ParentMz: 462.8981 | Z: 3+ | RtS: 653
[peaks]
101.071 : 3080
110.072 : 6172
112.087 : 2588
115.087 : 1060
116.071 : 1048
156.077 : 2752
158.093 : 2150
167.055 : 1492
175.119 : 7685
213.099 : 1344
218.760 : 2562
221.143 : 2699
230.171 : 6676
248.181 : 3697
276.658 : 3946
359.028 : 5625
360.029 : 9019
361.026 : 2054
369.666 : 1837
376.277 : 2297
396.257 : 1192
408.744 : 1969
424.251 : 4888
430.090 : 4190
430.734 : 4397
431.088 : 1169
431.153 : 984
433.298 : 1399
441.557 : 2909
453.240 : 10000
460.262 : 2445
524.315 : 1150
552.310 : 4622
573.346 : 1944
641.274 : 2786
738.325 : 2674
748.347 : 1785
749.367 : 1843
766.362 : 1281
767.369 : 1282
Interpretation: [TMT6plex]-GHQPPPEMAGH
Estimated confidence: 99%
Modified residues: a TMT 6/10/11-plex tag on the N-terminus; Molecular formula: C57[13C]4H92N17[15N]O17S; Bonds covered: 6 of 10
Fragment assignments: 156.077: y1, 213.099: y2, 641.274: y6, 738.325: y7, 369.666: y7++, 424.251: b2, 552.310: b3, 276.658: b3++, 396.257: a2, 524.315: a3, 101.071: imm(Q), 110.072: imm(H), 230.171: intact tag

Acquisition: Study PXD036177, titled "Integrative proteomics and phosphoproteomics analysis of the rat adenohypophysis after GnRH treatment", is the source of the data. Sampled organism(s): Rattus norvegicus. The sample: material: adenohypophysis; multiplexed conditions: negative control and GnRH (gonadorelin) treated. Digestion: trypsin. Tandem mass spectra were obtained on Q Exactive HF by means of HCD fragmentation.